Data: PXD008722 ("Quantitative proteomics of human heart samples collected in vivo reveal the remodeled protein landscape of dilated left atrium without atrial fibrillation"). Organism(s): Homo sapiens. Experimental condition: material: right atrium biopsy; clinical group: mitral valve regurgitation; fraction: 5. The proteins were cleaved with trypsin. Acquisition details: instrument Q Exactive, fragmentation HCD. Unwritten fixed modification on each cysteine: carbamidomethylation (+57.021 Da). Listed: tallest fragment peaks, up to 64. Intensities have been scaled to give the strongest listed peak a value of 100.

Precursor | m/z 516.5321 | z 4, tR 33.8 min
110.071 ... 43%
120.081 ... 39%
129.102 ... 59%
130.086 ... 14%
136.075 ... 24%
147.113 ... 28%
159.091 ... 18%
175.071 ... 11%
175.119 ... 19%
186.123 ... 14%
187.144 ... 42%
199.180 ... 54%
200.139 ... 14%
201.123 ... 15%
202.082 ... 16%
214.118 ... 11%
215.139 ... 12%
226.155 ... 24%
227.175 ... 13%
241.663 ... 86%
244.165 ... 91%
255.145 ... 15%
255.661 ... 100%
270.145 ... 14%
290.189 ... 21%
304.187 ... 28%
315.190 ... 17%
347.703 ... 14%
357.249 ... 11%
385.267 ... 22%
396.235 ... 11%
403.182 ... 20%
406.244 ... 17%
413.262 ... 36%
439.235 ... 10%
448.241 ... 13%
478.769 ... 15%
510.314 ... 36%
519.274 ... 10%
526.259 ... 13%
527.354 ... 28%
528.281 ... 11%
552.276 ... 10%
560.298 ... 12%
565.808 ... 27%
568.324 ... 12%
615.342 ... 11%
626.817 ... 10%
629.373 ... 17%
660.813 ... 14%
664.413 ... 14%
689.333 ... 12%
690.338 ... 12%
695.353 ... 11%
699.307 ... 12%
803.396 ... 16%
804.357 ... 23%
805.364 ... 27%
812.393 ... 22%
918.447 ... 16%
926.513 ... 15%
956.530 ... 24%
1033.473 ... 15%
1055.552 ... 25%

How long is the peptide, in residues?
19 residues long.

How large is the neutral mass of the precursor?
Take the m/z, subtract 1.00728, multiply what remains by 4, and you get 2062.099 Da.

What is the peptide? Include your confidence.
KRGAPPSSNIEDFHGLLPK
Probability: 0.99
Not ruled out: none close

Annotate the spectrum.
110.07 [immonium H]; 120.08 [immonium F]; 129.10 [y(1)-H2O]; 130.09 [y(1)-NH3]; 147.11 [y(1)]; 175.07 [internal SS]; 199.18 [internal LL-CO]; 202.08 [internal SN]; 226.16 [y(2)-H2O]; 227.18 [internal LL]; 244.17 [y(2)]; 255.66 [b(5)++]; 304.19 [b(6)++]; 347.70 [b(7)++]; 357.25 [y(3)]; 385.27 [a(4)]; 396.24 [b(4)-NH3]; 406.24 [y(7)++]; 413.26 [b(4)]; 439.24 [b(9)-H2O++]; 448.24 [b(9)++]; 510.31 [b(5)]; 519.27 [y(9)-H2O++]; 527.35 [y(5)]; 528.28 [y(9)++]; 560.30 [b(11)-H2O++]; 626.82 [b(12)++]; 664.41 [y(6)]; 926.51 [y(8)]; 1055.55 [y(9)]

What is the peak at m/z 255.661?
The ion at m/z 255.661 is b(5)++, corresponding to the first 5 residues (KRGAP), charge 2+.

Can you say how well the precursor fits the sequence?
We calculate m/z 516.5313, so the error is +1.6 ppm.